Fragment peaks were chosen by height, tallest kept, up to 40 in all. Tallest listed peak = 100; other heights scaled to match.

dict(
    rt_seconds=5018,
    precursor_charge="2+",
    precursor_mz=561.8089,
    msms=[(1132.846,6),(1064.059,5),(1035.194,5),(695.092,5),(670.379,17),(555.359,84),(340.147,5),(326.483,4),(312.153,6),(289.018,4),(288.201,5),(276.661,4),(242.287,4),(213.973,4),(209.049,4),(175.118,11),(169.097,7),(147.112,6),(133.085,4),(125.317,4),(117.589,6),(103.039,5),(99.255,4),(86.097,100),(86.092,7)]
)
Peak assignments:
175.118  y1
288.201  y2
555.359  y5
670.379  y6
340.147  b3
312.153  a3
169.097  internal-PA
86.097  immonium L/I
Best hit: [Gln->pyro-Glu]-QDLIDPAVLR
Probability correct: 0.99
Molecular formula: C50H83N13O16
Theoretical neutral mass: 1121.6081 Da
Intensity explained: 74%
Cleavages seen: 5 of 9
Protein match: Proteasome-associated ATPase (arc, A0A0K2GG68)
Location: 401-410
Protein's organism: Nitrospira moscoviensis
Residues the ladder does not order: Q1-L3, P6-V8

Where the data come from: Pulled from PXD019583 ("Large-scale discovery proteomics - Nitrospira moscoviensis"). Species: Nitrospira moscoviensis. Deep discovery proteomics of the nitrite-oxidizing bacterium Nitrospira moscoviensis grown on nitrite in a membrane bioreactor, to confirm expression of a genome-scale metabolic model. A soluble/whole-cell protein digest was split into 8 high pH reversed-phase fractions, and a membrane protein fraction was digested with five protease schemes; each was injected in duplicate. Experimental condition: run type: fraction series; strain: M-1; genome: NZ_CP011801.1; material: cells; medium: NOB mineral salts medium with nitrite; setting: membrane bioreactor, steady state; extract: soluble protein fraction, high pH reversed-phase fractionated; fraction: high pH fraction 3. For digestion, trypsin was used. The mass spectrometer was Q Exactive.